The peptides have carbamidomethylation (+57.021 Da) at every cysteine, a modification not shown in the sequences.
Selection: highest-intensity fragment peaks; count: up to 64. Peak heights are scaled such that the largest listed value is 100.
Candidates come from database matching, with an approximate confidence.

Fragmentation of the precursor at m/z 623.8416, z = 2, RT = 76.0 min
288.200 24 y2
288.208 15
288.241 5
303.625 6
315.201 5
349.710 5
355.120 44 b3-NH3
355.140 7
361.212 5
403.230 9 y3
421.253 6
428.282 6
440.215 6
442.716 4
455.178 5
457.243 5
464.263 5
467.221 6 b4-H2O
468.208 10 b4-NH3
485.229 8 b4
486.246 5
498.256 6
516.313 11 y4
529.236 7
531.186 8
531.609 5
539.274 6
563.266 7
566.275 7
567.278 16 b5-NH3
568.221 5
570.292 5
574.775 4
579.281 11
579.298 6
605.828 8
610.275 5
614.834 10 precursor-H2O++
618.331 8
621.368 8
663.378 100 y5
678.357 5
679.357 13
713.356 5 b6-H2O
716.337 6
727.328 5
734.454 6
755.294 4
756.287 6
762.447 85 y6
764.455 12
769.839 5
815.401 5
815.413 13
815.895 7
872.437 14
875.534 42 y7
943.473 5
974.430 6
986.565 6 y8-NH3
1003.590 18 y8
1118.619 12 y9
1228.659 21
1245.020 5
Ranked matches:
1. QDQLVFLDLR	near certain
Mods: none; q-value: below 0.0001; Order not fixed by the main ion series: L9-R10
Looks chimeric with: ELDDYHLLGHVDAAFR [z=3] - y4 (464.263), y6 (678.357), y7 (815.413), y8 (872.437)

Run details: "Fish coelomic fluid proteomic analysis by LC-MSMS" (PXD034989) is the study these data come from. Protease for the digest: trypsin. Instrument: timsTOF Pro.